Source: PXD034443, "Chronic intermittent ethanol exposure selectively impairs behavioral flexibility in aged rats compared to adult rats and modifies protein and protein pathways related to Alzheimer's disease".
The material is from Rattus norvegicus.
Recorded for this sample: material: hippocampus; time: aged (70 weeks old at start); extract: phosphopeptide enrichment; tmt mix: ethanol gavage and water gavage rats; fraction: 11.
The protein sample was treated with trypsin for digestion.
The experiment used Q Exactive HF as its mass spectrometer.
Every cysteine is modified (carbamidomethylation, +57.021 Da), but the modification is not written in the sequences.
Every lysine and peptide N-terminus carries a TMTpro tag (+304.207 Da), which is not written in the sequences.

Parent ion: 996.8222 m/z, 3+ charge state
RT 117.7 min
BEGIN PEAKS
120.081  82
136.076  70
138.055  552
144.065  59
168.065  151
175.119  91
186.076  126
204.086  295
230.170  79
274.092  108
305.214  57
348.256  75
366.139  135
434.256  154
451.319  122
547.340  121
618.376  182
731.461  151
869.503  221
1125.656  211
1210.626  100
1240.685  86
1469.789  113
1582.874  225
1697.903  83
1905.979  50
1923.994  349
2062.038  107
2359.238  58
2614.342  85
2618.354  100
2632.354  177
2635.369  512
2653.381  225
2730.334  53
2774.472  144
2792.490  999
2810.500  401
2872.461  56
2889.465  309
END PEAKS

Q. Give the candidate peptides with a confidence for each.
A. ELALS[Phospho]S[Phospho]PEDLTQDFEELKR [99%]

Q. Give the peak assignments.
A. 175.12 y1; 1125.66 y6; 1240.69 y7; 1469.79 y9; 1582.87 y10; 1697.90 y11; 1923.99 y13; 434.26 b1; 547.34 b2; 618.38 b3; 731.46 b4; 1905.98 y13-H2O; 120.08 imm(F); 305.21 cleaved tag

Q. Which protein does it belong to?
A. Microtubule-associated protein 1A (Map1a, P34926), residues 522 to 540; the same sequence is also encoded elsewhere (other genes: 2).

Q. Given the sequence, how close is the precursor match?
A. m/z (calc) = 996.8215; error = +0.7 ppm.